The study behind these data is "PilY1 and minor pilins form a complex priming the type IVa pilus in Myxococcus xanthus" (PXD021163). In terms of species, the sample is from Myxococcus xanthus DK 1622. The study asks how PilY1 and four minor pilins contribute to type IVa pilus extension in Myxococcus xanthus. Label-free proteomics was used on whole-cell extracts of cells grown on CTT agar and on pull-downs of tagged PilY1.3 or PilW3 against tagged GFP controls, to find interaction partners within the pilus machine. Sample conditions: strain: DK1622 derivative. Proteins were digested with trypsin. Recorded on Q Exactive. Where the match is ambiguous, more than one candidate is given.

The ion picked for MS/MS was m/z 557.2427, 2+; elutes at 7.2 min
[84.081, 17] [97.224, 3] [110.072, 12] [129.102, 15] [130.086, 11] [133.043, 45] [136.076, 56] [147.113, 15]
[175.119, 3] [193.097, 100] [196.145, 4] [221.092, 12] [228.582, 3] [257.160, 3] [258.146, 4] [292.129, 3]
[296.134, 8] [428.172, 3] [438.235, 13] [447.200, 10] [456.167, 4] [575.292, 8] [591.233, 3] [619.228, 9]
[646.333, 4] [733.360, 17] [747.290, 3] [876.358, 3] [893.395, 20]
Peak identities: 147.11 y1 +K, 438.24 y3 +YQ, 575.29 y4 +H, 646.33 y5 +A, 733.36 y6 +S, 893.40 y7 +C[+57.0215], 447.20 y7²⁺, 221.09 b2 +GY, 129.10 y1-H2O, 130.09 y1-NH3, 257.16 y2-H2O, 258.15 y2-NH3, 193.10 a2, 292.13 internal YQ, 296.13 internal SAH, 456.17 internal C[+57.0215]SAH, 84.08 immonium K-NH3, 110.07 immonium H, 133.04 immonium C(cam), 136.08 immonium Y
Candidates, best first:
1. GYC[+57.0215]SAHYQK: high
Molecular formula: C48H68N14O15S; Calculated monoisotopic mass: 1112.4709 Da; Mass error: -0.1 ppm; Explained intensity: 92%; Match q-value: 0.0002; Neutral mass: 1112.471 Da; Order not shown by the fragments: G1-Y2, Y7-Q8